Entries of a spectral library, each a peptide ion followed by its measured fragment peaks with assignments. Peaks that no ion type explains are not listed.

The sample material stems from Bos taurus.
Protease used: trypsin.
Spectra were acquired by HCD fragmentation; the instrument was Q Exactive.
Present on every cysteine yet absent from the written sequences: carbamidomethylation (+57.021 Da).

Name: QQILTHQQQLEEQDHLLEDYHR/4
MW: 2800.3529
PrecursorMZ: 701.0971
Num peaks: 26
175.119 34 y1
239.111 20 b2-H2O
240.099 27 b2-NH3
257.122 12 b2
353.182 25 b3-NH3
416.225 16 b7-H2O(2+)
480.253 14 b8-H2O(2+)
696.594 81 parent-H2O(4+)
696.843 100 parent-NH3(4+)
697.094 87 parent-NH3(4+)+i
719.310 15 y5
740.007 15 y17(3+)
740.344 26 y17(3+)+i
773.704 25 y18(3+)
783.347 10 y12-H2O(2+)
792.354 22 y12(2+)
811.391 31 y19(3+)
832.396 46 y6
848.889 20 y13(2+)
849.077 25 y20(3+)
849.415 59 y20(3+)+i
851.894 10 b14-NH3(2+)
904.414 14 y14-NH3(2+)
945.463 19 y7
968.450 15 y15-NH3(2+)
976.957 10 y15(2+)
Estimated confidence: secure, 99%

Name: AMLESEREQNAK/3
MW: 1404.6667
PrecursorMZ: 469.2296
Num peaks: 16
147.113 13 y1
175.090 34 a2
201.124 3 y2-NH3
203.085 11 b2
215.140 7 internal LE-CO
218.150 5 y2
243.134 6 internal LE
463.554 6 parent-NH3(3+)
481.239 18 y8(2+)
536.754 5 y9-H2O(2+)
545.760 25 y9(2+)
593.296 3 y10-H2O(2+)
593.794 6 y10-NH3(2+)
602.303 100 y10(2+)
667.821 17 y11(2+)
961.464 5 y8
Estimated confidence: secure, 99%

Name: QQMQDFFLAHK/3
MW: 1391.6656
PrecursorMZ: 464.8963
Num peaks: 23
147.113 90 y1
239.113 27 b2-H2O
240.099 27 b2-NH3
257.123 16 b2
266.162 34 y2-H2O
284.171 48 y2
308.185 16 y5(2+)
322.189 14 internal LAH
355.209 61 y3
370.155 18 b3-H2O
371.137 15 b3-NH3
375.132 20 internal MQD
468.293 85 y4
494.260 15 y8-H2O(2+)
494.750 21 y8-NH3(2+)
498.214 19 b4-H2O
613.240 83 b5-H2O
615.361 100 y5
624.304 13 y10-NH3(2+)
631.245 17 b5
760.311 19 b6-H2O
778.322 14 b6
877.461 27 y7
Estimated confidence: secure, 99%

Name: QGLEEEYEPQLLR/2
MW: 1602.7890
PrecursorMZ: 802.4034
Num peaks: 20
158.092 8 a2
175.120 44 y1
186.088 20 b2
282.145 23 b3-NH3
288.203 12 y2
299.171 34 b3
388.134 10 internal EEE
401.287 9 y3
410.203 10 b4-H2O
411.188 19 b4-NH3
540.234 8 b5-NH3
626.400 100 y5
669.269 10 b6-NH3
755.438 30 y6
793.398 81 parent-H2O(2+)
918.509 52 y7
1047.546 47 y8
1176.598 44 y9
1305.633 24 y10
1306.635 27 y10+i
Estimated confidence: secure, 99%